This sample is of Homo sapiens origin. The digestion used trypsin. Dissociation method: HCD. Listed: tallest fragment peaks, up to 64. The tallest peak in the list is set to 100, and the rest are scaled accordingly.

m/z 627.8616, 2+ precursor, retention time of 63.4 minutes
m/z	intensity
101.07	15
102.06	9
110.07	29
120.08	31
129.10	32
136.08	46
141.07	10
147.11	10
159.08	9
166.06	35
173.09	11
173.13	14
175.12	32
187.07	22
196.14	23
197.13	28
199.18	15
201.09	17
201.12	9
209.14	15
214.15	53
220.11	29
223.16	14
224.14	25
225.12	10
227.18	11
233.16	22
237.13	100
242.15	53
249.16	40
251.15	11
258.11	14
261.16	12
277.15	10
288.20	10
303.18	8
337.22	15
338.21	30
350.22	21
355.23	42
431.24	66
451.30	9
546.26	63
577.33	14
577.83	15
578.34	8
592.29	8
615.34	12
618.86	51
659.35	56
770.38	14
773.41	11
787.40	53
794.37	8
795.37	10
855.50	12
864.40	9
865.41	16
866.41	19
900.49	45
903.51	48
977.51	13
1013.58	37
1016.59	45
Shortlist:
- QLLLQLN[Deamidated]QQR, high, 95%
Modified residues: deamidation on N7 | Elemental formula: C54H95N17O17 | Calculated mass: 1253.7092 Da | Bond coverage: 8 of 9 | Protein match: Hypermethylated in cancer 2 protein (HIC2, Q96JB3) | Organism: Homo sapiens | Neutral mass: 1253.709 Da
Peaks accounted for: 175.12 y1 +R, 303.18 y2 +Q, 431.24 y3 +Q, 546.26 y4 +N[Deamidated], 659.35 y5 +L, 787.40 y6 +Q, 900.49 y7 +L, 1013.58 y8 +L, 242.15 b2 +QL, 355.23 b3 +L, 770.38 y6-NH3, 224.14 b2-H2O, 225.12 b2-NH3, 337.22 b3-H2O, 338.21 b3-NH3, 451.30 b4-NH3, 101.07 a1, 214.15 a2, 618.86 prec-H2O^2, 199.18 int LL-CO, 227.18 int LL